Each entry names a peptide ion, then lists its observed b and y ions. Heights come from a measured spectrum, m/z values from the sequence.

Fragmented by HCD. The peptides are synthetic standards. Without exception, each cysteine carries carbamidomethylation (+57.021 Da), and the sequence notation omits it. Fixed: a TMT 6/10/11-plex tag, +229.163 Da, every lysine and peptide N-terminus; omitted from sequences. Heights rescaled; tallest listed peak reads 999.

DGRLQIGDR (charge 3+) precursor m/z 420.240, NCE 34
175.119 999 y1
230.629 20 y4++
279.664 290 b3++
290.146 20 y2
336.206 40 b4++
345.197 340 b1
347.167 390 y3
400.235 200 b5++
402.219 50 b2
429.251 10 y7++
456.777 50 b6++
457.762 829 y8++
460.251 230 y4
485.288 80 b7++
542.801 529 b8++
588.310 70 y5
671.404 20 b4
701.394 60 y6

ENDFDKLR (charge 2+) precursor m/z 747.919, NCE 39
175.119 699 y1
288.203 110 y2
359.213 400 b1
454.282 250 y5++
473.256 150 b2
511.795 40 y6++
568.817 130 y7++
588.283 929 b3
604.322 160 b6++
645.461 999 y3
660.864 130 b7++
735.351 100 b4
760.488 60 y4
850.378 759 b5
907.556 599 y5
1022.583 90 y6
1136.626 170 y7
1207.636 30 b6

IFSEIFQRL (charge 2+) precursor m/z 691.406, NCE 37
132.102 48 y1
288.203 95 y2
343.254 999 b1
416.262 95 y3
490.323 476 b2
563.330 190 y4
577.355 143 b3
706.397 856 b4
819.481 428 b5
892.489 95 y7
966.550 95 b6
1039.557 190 y8
1094.608 48 b7

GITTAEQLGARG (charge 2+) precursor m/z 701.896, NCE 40
232.140 100 y2
287.192 999 b1
303.178 70 y3
360.199 210 y4
400.276 549 b2
501.323 320 b3
601.342 629 y6
602.371 569 b4
664.380 70 b11++
673.408 849 b5
730.384 150 y7
801.421 200 y8
802.451 789 b6
902.469 290 y9
930.509 440 b7
1003.517 330 y10
1043.593 90 b8
1100.615 70 b9
1116.601 130 y11
1171.652 50 b10

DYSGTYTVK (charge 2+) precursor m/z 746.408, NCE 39
345.197 999 b1
376.276 909 y1
475.344 310 y2
508.260 290 b2
576.392 280 y3
595.292 220 b3
652.314 170 b4
739.455 160 y4
753.362 290 b5
840.503 60 y5
897.524 120 y6
916.425 180 b6
984.556 130 y7
1017.473 190 b7
1116.541 70 b8
1147.620 100 y8

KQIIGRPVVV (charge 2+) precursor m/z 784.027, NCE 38
118.086 30 y1
217.155 100 y2
413.276 70 y4
499.842 120 b5++
569.377 999 y5
577.892 699 b6++
587.428 350 b1
626.398 190 y6
675.953 200 b8++
715.487 190 b2
725.487 220 b9++
739.482 140 y7
828.571 200 b3
852.567 70 y8
941.655 160 b4
980.625 250 y9
998.676 100 b5

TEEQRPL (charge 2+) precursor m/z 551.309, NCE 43
229.155 929 y2
331.218 400 b1
385.256 90 y3
437.235 480 b5++
460.260 519 b2
485.761 80 b6++
513.314 470 y4
589.303 999 b3
642.357 120 y5
717.362 330 b4
771.400 170 y6

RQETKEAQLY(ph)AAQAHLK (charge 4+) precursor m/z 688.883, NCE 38
313.713 579 y3++
322.190 60 b3++
349.232 210 y4++
376.276 999 y1
386.271 60 b1
410.912 30 b6+++
413.261 70 y5++
448.779 40 y6++
477.277 100 b8+++
484.298 30 y7++
489.360 989 y2
514.972 110 b9+++
551.343 60 b5++
595.982 260 b10+++
605.813 30 y8++
615.864 130 b6++
619.661 290 b11+++
626.419 480 y3
643.340 220 b12+++
651.383 130 b7++
662.355 110 y9++
686.026 340 b13+++
697.456 290 y4
704.054 40 y14+++
709.705 180 b14+++
715.412 180 b8++
755.391 50 b15+++
771.954 120 b9++
825.514 50 y5
893.469 100 b10++
928.987 180 b11++
964.506 200 b12++
1028.535 210 b13++
1064.054 140 b14++

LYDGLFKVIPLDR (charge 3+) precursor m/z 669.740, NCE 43
175.119 999 y1
290.146 10 y2
343.254 80 b1
500.283 90 y4
506.318 30 b2
535.350 10 y7++
608.884 10 y8++
613.367 30 y5
621.345 100 b3
648.392 110 b7++
678.366 40 b4
693.937 70 y10++
697.926 70 b8++
712.435 20 y6
751.451 10 y11++
754.468 30 b9++
791.450 40 b5
832.982 20 y12++
917.050 20 b12++
938.518 20 b6

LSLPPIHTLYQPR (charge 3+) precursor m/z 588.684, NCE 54
175.119 130 y1
272.172 120 y2
343.254 340 b1
400.230 20 y3
430.286 999 b2
514.288 10 y8++
543.370 699 b3
563.294 50 y4
640.423 40 b4
676.378 50 y5
777.425 60 y6
914.484 10 y7

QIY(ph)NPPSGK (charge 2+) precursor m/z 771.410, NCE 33
357.721 30 y5++
358.229 569 b1
376.276 120 y1
433.297 140 y2
471.313 300 b2
520.329 70 y3
617.382 230 y4
714.435 999 y5
828.385 649 b4
925.438 60 b5
1071.507 130 y7
1109.523 30 b7
1166.544 30 b8
1184.591 190 y8

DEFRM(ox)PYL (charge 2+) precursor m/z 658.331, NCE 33
132.102 50 y1
295.165 150 y2
345.197 599 b1
389.208 999 b4++
392.218 599 y3
462.726 430 b5++
474.240 719 b2
539.253 70 y4
592.784 200 b7++
621.308 260 b3
777.409 140 b4
842.423 140 y6
971.466 100 y7